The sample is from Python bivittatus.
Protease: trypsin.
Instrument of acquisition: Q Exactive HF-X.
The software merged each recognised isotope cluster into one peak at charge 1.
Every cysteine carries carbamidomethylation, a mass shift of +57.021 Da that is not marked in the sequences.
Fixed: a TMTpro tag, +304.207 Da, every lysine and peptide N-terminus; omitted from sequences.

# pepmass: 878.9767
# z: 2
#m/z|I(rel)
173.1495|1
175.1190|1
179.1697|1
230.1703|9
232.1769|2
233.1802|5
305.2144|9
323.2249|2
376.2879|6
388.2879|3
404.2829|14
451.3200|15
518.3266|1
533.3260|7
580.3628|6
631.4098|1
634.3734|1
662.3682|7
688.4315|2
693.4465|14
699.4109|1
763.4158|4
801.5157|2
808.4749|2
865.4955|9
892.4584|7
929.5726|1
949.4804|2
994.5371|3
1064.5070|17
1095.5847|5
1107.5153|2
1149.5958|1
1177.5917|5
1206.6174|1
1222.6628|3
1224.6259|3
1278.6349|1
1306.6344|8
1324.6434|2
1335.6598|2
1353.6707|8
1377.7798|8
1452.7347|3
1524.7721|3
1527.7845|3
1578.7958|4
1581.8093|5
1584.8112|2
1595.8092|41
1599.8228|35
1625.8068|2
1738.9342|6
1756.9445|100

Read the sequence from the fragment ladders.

The precursor at m/z 878.9767, charge 2+, has a neutral mass of 1755.939 Da.

y fragments, read from the C-terminus, starting with one water and one proton (19.018):
y1 451.3200: +432.3022 = K(+304.21)
y2 580.3628: +129.0428 = E
y3 693.4465: +113.0837 = L/I
y4 808.4749: +115.0284 = D
y5 865.4955: +57.0206 = G
y6 994.5371: +129.0416 = E
y7 1095.5847: +101.0476 = T
y8 1224.6259: +129.0412 = E
y9 1353.6707: +129.0448 = E
Between the last y ion and the whole peptide (MH+): 403.28 = V with the terminal +304.21

b fragments, read from the N-terminus, starting with one proton (1.007):
b1 404.2829: +403.2756 = V with the terminal +304.21
b2 533.3260: +129.0431 = E
b3 662.3682: +129.0422 = E
b4 763.4158: +101.0476 = T
b5 892.4584: +129.0426 = E
b6 949.4804: +57.0220 = G
b7 1064.5070: +115.0266 = D
b8 1177.5917: +113.0847 = L/I
b9 1306.6344: +129.0427 = E
Spacing between the final b ion and MH+ minus water: 432.30 = K(+304.21)

The sequence assigned to this spectrum is VEETEGDLEK, and its computed mass is 1755.939 Da. The steps do not tell L from I, so the letters chosen there are not shown by the ladders.

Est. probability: 99%
Explained peaks:
1756.9445	parent+
1064.5070	b7+
451.3200	y1+
693.4465	y3+
404.2829	b1+
865.4955	y5+
305.2144	intact tag
1306.6344	b9+
1353.6707	y9+
662.3682	b3+
533.3260	b2+
892.4584	b5+
376.2879	a1+
580.3628	y2+
1177.5917	b8+
1095.5847	y7+
763.4158	b4+
1224.6259	y8+
994.5371	y6+
949.4804	b6+
808.4749	y4+
1335.6598	y9-H2O+
634.3734	a3+
1149.5958	a8+
1206.6174	y8-H2O+
1278.6349	a9+